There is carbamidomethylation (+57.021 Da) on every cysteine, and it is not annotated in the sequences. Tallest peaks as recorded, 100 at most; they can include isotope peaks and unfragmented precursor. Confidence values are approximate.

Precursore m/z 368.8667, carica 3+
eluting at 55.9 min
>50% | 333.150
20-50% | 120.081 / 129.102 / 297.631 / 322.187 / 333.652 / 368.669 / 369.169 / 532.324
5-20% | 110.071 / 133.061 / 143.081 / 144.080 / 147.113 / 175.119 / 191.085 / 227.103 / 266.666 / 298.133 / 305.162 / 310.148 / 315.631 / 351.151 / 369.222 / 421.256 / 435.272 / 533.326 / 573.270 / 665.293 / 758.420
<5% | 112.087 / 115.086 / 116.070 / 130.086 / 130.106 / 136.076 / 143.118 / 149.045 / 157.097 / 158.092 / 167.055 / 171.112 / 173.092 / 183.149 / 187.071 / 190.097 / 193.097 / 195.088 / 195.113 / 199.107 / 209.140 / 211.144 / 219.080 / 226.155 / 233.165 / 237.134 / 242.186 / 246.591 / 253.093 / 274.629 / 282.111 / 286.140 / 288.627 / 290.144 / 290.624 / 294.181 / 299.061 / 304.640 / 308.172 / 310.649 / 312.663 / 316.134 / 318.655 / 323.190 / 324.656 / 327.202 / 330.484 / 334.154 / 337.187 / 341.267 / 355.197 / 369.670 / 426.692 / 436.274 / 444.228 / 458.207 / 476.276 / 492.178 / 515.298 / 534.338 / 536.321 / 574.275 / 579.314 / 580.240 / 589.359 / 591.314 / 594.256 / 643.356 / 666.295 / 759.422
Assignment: MKSPETKQR - very likely
Formula: C45H81N15O15S
Calculated monoisotopic mass: 1103.5757 Da
Mass error: +2.3 ppm
Explained intensity: 15%
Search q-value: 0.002
Taxon: Bos taurus
Neutral mass: 1103.578 Da
Peak identities:
ion	m/z
y1	175.119
y4	532.324
y4 2+	266.666
y6	758.420
b4	444.228
b5	573.270
y1-NH3	158.092
y4-NH3	515.298
y5-H2O	643.356
y5-H2O 2+	322.187
Imm-R-NH3	112.087
y4 13C	533.326
b5 13C	574.275
y6 13C	759.422

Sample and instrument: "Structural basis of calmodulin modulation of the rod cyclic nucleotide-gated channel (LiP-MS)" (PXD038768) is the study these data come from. Sampled organism(s): Bos taurus. Recorded for this sample: material: rod outer segment membranes. Proteolysis: trypsin. Acquisition: HCD on Orbitrap Exploris 480.